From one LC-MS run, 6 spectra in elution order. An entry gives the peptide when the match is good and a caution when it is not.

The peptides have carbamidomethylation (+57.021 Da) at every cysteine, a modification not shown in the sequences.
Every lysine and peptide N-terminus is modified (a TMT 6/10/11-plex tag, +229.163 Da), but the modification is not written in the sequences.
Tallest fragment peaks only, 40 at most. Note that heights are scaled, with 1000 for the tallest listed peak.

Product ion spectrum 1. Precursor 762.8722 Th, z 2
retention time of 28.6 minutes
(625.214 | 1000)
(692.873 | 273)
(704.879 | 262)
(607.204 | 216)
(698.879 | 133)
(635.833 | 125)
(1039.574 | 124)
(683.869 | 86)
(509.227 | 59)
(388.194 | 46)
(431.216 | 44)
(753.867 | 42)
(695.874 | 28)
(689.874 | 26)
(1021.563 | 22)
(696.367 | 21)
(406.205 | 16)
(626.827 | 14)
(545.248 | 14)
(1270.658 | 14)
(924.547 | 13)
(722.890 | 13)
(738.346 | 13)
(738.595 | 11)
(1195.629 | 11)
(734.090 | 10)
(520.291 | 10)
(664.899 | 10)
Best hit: GPSSPLRDSS[Phospho]GR
Confidence: about even
Other candidates: GPSSPLRDS[Phospho]SGR, less likely
The doubt is over which residue is modified.
Protein: Early transcribed membrane protein 10.2 (PF3D7_1033200, Q8IJ76)
Annotated peaks (top candidate): {"924.55": "b7+", "1039.57": "b8+", "520.29": "b8++", "388.19": "y4-H3PO4+", "1021.56": "b8-H2O+", "1195.63": "b10-H3PO4+", "626.83": "b11-H3PO4++", "753.87": "parent-H2O++"}

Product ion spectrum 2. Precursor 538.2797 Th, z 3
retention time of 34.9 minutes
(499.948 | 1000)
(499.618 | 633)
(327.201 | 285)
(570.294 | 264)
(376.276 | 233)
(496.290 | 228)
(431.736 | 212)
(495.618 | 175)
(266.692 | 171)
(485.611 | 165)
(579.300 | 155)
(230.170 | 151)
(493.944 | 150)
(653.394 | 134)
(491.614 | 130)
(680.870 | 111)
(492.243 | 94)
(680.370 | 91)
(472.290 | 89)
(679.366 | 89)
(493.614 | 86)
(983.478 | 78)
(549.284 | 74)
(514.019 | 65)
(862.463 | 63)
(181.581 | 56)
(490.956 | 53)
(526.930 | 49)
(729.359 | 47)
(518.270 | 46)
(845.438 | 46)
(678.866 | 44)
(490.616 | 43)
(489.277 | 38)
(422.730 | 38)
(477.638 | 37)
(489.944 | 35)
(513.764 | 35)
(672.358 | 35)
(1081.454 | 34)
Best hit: YRS[Phospho]SYDRK
Confidence: about even
Other candidates: YRSS[Phospho]YDRK, less likely
The doubt is over which residue is modified.
Protein: Serine/arginine-rich splicing factor 12 (PF3D7_0503300, Q8I468)
Annotated peaks (top candidate): {"376.28": "y1+", "266.69": "y2++", "1081.45": "b6+", "983.48": "b6-H3PO4+", "492.24": "b6-H3PO4++", "570.29": "b7-H3PO4++", "230.17": "whole tag"}

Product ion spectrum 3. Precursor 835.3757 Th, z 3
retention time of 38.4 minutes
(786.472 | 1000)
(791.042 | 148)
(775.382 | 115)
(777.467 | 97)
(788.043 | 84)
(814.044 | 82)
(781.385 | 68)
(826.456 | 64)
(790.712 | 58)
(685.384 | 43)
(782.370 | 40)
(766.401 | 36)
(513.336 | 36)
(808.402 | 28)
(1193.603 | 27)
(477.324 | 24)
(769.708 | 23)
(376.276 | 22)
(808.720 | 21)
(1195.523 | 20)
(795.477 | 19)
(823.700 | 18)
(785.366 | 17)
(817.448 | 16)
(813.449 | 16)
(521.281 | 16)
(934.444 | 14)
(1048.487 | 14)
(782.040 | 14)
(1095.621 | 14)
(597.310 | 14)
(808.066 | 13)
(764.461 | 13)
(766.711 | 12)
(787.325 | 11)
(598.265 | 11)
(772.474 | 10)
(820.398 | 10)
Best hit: SSSNNTNNM[Oxidation]TS[Phospho]NEIGDHK
Confidence: more likely than not
Other candidates: SSSNNTNNM[Oxidation]T[Phospho]SNEIGDHK, less likely
The doubt is over which residue is modified.
Protein: Nucleoside transporter 2 (PF3D7_0824400, Q8IB78)
Annotated peaks (top candidate): {"376.28": "y1+", "513.34": "y2+", "685.38": "y4+", "521.28": "y7++", "820.40": "b6+", "934.44": "b7+", "1048.49": "b8+", "1195.52": "b9+", "814.04": "parent-CH4SO+++"}

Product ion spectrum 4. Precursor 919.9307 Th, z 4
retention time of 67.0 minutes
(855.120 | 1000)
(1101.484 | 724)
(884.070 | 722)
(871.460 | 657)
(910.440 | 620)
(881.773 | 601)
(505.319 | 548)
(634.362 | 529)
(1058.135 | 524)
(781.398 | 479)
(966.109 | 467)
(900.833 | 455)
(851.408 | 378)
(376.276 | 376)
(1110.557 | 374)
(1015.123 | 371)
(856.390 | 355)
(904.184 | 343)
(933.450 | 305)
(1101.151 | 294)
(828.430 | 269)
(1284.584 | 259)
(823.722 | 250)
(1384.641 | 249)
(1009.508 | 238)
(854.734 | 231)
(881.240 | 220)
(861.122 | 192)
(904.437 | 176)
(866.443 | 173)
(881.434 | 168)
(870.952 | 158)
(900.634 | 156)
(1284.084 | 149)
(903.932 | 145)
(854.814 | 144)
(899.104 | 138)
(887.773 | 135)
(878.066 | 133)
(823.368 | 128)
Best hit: NKNS[Phospho]DKS[Phospho]ETNDEEEVTVEM[Oxidation]EEK
Confidence: about even
Other candidates: NKNS[Phospho]DKSET[Phospho]NDEEEVTVEM[Oxidation]EEK, less likely; NKNSDKS[Phospho]ET[Phospho]NDEEEVTVEM[Oxidation]EEK, less likely
The doubt is over which residue is modified.
Protein: Uncharacterized protein (PF3D7_0822900, Q8IB63)
Annotated peaks (top candidate): {"376.28": "y1+", "505.32": "y2+", "634.36": "y3+", "781.40": "y4+", "910.44": "y5+", "1009.51": "y6+", "1110.56": "y7+", "856.39": "y12++", "823.37": "b14+++", "1284.08": "b15++", "966.11": "b18+++", "1015.12": "b19+++", "1058.14": "b20+++", "1101.15": "b21+++", "903.93": "parent-CH4SO++++", "904.18": "parent-CH4SO++++ isotope", "904.44": "parent-CH4SO++++ 2nd isotope", "1101.48": "b21+++ isotope", "1284.58": "b15++ isotope"}

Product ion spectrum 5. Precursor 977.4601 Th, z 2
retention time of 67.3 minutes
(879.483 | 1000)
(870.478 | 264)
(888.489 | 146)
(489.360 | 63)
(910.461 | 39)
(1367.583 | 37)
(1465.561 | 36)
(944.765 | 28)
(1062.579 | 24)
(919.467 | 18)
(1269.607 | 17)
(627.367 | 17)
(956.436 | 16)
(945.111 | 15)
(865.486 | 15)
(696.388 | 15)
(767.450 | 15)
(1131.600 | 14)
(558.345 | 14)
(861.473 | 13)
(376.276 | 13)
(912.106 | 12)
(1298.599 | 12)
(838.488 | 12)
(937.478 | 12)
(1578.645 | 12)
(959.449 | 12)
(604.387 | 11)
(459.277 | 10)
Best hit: TQVS[Phospho]S[Phospho]HSAYDLK
Confidence: highly likely
Other candidates: TQVS[Phospho]SHS[Phospho]AYDLK, less likely
The doubt is over which residue is modified.
PTMs: phosphorylation on S4 and phosphorylation on S5
Intensity explained: 15%
Backbone bonds with an ion: 8 of 11
Protein: Trophozoite stage antigen (PF3D7_0318700, Q9NDU5)
Annotated peaks (top candidate): {"376.28": "y1+", "489.36": "y2+", "604.39": "y3+", "767.45": "y4+", "838.49": "y5+", "1062.58": "y7+", "459.28": "b2+", "558.35": "b3+", "1465.56": "b10+", "1578.65": "b11+", "1131.60": "y8-H3PO4+", "1298.60": "y9-H3PO4+", "627.37": "b4-H3PO4+", "1367.58": "b10-H3PO4+"}

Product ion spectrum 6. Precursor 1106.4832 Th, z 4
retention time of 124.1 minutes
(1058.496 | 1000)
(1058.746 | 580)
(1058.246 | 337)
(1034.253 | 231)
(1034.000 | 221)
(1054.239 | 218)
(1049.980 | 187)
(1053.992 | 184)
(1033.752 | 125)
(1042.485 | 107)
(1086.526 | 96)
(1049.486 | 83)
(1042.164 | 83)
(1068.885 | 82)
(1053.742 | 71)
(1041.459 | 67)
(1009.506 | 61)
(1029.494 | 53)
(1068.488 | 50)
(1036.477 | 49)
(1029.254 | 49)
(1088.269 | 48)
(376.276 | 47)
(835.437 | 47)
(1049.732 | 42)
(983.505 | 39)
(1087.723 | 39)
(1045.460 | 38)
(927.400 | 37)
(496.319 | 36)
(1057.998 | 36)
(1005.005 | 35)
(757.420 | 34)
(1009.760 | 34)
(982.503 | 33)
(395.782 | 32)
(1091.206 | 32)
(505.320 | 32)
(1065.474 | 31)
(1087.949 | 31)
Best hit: NIDNELIDDRYNESNNNCS[Phospho]ETS[Phospho]NNLLFSENEK
Confidence: less likely
Other candidates: NIDNELIDDRYNES[Phospho]NNNCSETS[Phospho]NNLLFSENEK, less likely; NIDNELIDDRYNES[Phospho]NNNCS[Phospho]ETSNNLLFSENEK, less likely; NIDNELIDDRYNESNNNCSET[Phospho]S[Phospho]NNLLFSENEK, less likely
The doubt is over which residue is modified.
Annotated peaks (top candidate): {"376.28": "y1+", "505.32": "y2+", "835.44": "y5+", "982.50": "y6+", "983.51": "y6+ isotope"}

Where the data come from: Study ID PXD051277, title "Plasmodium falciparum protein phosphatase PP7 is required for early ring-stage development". Species: Plasmodium falciparum 3D7. Conditions of this sample: strain: 3D7 DiCre PP7-HA:loxP; material: schizonts (saponin-lysed parasite pellet); medium: RPMI 1640 with Albumax II in human erythrocytes; extract: SMOAC phosphopeptide enrichment, basic reversed-phase fractionation; tmt channels: vehicle (DMSO) vs rapamycin-induced PP7 disruption, 5 each; fraction: fraction 4. Cleaved with trypsin. Fragmentation by CID; spectra measured on Orbitrap Eclipse.